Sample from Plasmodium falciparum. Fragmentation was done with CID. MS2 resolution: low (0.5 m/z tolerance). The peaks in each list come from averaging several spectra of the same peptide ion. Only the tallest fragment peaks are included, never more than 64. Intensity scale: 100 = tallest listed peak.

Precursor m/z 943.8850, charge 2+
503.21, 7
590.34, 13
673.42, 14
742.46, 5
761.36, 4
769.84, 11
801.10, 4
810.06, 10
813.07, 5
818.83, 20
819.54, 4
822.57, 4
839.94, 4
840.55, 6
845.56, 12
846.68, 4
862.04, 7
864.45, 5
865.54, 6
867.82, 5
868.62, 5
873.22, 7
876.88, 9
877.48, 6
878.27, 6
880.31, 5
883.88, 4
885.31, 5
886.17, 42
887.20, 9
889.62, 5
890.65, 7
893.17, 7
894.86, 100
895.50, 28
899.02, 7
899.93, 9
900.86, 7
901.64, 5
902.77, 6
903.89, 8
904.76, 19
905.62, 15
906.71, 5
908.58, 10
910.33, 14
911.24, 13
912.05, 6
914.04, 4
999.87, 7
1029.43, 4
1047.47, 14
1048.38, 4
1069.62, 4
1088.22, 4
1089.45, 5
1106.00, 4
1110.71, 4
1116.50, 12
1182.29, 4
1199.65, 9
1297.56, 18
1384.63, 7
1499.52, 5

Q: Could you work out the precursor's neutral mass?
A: A neutral mass of 1885.755 Da follows from (m/z − 1.00728) × 2.

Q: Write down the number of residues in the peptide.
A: Its length is 16 residues.

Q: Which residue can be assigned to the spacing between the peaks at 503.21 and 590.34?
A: That is a gap of 87.13, so it matches serine (S) (residue mass 87.03).

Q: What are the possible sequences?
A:
#1 SYHDSPMNDS[Phospho]PNTTLK: 0.98

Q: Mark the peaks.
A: 503.21 [b4] | 590.34 [b5] | 673.42 [y6] | 742.46 [y7-H3PO4] | 769.84 [y14-H3PO4²⁺] | 810.06 [y14-H2O²⁺] | 818.83 [y14²⁺] | 840.55 [y7] | 894.86 [p-H3PO4²⁺] | 1029.43 [b9-H2O] | 1047.47 [b9] | 1048.38 [b9 M+1] | 1069.62 [y9] | 1116.50 [b10-H3PO4] | 1199.65 [y11-H3PO4] | 1297.56 [y11] | 1384.63 [y12]